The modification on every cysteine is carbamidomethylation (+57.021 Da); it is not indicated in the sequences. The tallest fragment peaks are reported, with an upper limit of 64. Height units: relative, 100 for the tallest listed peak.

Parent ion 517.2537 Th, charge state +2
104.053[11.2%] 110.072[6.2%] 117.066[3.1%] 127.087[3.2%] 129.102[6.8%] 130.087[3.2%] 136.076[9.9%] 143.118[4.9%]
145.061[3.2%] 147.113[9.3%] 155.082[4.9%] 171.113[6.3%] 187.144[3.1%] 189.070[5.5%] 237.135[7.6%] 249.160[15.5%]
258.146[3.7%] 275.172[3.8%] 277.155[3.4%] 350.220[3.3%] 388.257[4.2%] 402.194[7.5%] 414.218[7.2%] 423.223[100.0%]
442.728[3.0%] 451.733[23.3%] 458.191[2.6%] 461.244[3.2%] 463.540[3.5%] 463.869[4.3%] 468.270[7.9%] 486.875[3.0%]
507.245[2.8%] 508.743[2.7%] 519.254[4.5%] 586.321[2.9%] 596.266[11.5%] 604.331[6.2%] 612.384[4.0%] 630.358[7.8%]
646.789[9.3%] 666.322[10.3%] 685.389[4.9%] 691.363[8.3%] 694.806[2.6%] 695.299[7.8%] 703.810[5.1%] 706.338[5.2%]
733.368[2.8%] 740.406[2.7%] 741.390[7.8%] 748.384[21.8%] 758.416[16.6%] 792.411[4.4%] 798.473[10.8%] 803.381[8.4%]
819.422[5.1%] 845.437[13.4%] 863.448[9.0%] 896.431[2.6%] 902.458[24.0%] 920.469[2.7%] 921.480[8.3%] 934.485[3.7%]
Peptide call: MGPGSSELQK
Probability: 0.99
Competing matches: none in contention
Mods: none
Intensity explained: 53%
Bonds covered: 8 of 9
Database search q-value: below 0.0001
Stretches of unproven order: S6-E7
Peak labels: imm(M) (104.053), int GS-CO (117.066), int GP-CO (127.087), y1-H2O (129.102), y1-NH3 (130.087), int GS (145.061), y1 (147.113), int GP (155.082), b2 (189.070), y2-NH3 (258.146), y2 (275.172), y3 (388.257), y8-H2O^2 (414.218), y8^2 (423.223), y9-H2O^2 (442.728), y9^2 (451.733), int PGSSE (458.191), precursor-NH3^2 (508.743), y5-H2O (586.321), y5 (604.331), y6 (691.363), y7 (748.384), y8 (845.437), y9 (902.458)

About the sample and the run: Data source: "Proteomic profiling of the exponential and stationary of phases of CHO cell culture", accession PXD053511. The sample was taken from Cricetulus griseus. Recorded for this sample: strain: CHO-K1GS (non-antibody producing); material: cell pellet; medium: CD FortiCHO with 4 mM L-glutamine; treatment: cycloheximide before harvest; dose: 100 µg/ml for 5 min; time: 96 h (exponential phase). Proteolysis was carried out with trypsin. Fragmentation: HCD; instrument: Orbitrap Eclipse.